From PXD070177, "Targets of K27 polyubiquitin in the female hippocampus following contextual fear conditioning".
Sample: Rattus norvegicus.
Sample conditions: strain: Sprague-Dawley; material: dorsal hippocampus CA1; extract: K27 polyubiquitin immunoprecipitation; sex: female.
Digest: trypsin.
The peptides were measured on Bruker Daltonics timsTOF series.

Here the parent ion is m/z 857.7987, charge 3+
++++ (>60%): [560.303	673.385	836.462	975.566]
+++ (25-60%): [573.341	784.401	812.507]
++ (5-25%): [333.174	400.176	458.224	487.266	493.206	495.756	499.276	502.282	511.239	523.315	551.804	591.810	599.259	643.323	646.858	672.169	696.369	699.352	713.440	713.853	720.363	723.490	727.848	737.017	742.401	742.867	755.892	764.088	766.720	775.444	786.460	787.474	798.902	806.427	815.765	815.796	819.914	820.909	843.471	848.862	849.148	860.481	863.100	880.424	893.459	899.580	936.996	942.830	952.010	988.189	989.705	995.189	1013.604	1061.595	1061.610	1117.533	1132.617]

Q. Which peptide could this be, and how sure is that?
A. KGMLGLIVYLGM[Oxidation]M[Oxidation]AGAFILGGLADK
Confidence: very strong, 99%

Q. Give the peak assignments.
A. 333.17 [y3 +ADK], 560.30 [y6 +GGL], 673.39 [y7 +L], 786.46 [y8 +I], 1061.60 [y11 +GAF], 1132.62 [y12 +A], 713.85 [y14^2 +M[Oxidation]M[Oxidation]], 798.90 [y16^2 +LG], 487.27 [b5], 713.44 [b7 +LI], 812.51 [b8 +V], 975.57 [b9 +Y], 573.34 [b11^2 +LG], 646.86 [b12^2 +M[Oxidation]], 720.36 [b13^2 +M[Oxidation]], 755.89 [b14^2 +A], 784.40 [b15^2 +G], 819.91 [b16^2 +A], 893.46 [b17^2 +F], 836.46 [precursor-CH4SO^3]